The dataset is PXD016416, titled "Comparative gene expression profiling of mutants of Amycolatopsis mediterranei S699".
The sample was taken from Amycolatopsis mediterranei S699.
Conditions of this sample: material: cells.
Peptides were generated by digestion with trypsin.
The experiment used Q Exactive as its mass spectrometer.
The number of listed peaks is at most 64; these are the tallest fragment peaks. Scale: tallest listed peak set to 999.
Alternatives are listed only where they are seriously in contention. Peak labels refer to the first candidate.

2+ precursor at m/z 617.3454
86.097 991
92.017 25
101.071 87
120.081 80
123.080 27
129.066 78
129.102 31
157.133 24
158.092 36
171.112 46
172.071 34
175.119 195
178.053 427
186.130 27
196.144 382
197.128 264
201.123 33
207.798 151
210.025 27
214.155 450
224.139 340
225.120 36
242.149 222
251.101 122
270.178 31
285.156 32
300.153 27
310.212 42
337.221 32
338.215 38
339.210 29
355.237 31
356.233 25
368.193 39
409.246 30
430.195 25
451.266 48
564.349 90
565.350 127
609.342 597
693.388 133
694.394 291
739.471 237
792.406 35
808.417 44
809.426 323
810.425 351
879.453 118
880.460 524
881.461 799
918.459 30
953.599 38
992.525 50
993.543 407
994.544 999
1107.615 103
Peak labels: y1+ = 175.119, y3+ = 451.266, y4+ = 564.349, y5+ = 693.388, y6+ = 808.417, y7+ = 879.453, b2+ = 242.149, b3+ = 355.237, y1-NH3+ = 158.092, b2-H2O+ = 224.139, b2-NH3+ = 225.120, b3-H2O+ = 337.221, b4-NH3+ = 409.246, a1+ = 101.071, a2+ = 214.155, internal-IAD = 300.153, imm L/I = 86.097
Assignment: QLIADELLYR (prob. 99%)
PTMs: none
Formula: C56H92N14O17
Calculated monoisotopic mass: 1232.6765 Da
Precursor mass error: -0.2 ppm
Intensity explained: 30%
Cleavages seen: 7 of 9
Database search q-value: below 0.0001
Species: Amycolatopsis mediterranei
Observed mass: 1232.676 Da
Residues whose order the peaks leave open: Q1-L2, L8-Y9